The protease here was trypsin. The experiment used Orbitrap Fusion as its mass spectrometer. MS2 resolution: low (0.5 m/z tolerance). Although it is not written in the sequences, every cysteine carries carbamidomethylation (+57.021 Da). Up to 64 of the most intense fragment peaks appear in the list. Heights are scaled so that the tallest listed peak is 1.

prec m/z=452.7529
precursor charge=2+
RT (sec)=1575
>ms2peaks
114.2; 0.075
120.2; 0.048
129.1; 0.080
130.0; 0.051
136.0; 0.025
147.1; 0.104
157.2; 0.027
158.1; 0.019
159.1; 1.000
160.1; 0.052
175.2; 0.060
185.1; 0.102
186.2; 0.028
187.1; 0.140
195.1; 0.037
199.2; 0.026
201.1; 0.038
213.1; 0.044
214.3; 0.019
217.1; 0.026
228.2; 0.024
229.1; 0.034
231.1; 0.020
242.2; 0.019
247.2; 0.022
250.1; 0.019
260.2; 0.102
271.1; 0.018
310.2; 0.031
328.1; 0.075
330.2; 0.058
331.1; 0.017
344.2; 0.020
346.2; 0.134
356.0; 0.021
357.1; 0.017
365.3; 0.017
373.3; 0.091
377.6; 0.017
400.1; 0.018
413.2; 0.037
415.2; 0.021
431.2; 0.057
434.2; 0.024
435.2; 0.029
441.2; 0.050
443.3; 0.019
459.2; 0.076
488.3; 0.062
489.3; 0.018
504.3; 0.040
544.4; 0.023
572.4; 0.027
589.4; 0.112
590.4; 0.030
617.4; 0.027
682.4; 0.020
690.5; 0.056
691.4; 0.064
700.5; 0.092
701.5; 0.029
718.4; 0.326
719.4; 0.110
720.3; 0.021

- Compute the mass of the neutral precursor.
  Neutral mass: 903.491 Da; formula: (m/z − 1.00728) × 2.

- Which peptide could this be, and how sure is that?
  SVETDLLK - 99%

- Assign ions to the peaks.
  y1-H2O	129.1
y1	147.1
a2	159.1
b2	187.1
y2	260.2
y3	373.3
y4	488.3
y4 iso1	489.3
y5-NH3	572.4
y5	589.4
y5 iso1	590.4
y6-H2O	700.5
y6	718.4
y6 iso1	719.4

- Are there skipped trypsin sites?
  No, none.

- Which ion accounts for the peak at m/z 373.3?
  m/z 373.3 is y3: the last 3 residues (LLK), charge 1+.